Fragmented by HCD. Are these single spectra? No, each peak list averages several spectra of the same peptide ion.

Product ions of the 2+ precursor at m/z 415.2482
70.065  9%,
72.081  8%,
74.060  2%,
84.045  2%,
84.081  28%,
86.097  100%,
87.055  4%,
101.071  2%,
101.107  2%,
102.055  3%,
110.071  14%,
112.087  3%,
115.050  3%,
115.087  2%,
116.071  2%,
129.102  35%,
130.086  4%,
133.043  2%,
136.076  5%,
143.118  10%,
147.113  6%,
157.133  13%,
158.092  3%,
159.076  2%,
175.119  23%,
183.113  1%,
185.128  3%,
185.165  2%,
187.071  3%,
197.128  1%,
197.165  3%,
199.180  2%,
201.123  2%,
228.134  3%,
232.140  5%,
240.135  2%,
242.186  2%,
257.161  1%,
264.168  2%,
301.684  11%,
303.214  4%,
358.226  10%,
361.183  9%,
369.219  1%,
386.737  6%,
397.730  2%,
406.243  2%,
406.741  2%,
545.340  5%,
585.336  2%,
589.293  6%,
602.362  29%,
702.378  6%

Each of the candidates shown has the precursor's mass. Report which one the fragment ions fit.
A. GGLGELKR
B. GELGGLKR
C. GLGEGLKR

Candidate A: GGLGELKR.

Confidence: high, 99%
Marked peaks:
m/z 175.119: y1
m/z 303.214: y2
m/z 545.340: y4
m/z 602.362: y5
m/z 301.684: y5^2+
m/z 358.226: y6^2+
m/z 386.737: y7^2+
m/z 115.050: b2
m/z 228.134: b3
m/z 158.092: y1-NH3
m/z 264.168: y4-H2O^2+
m/z 585.336: y5-NH3
m/z 87.055: a2
m/z 406.243: precursor-H2O^2+
m/z 159.076: internal-GE-CO
m/z 187.071: internal-GE
m/z 242.186: internal-LK
m/z 84.045: Imm-E-H2O
m/z 84.081: Imm-K-NH3
m/z 86.097: Imm-L/I
m/z 101.107: Imm-K
m/z 102.055: Imm-E
m/z 112.087: Imm-R-NH3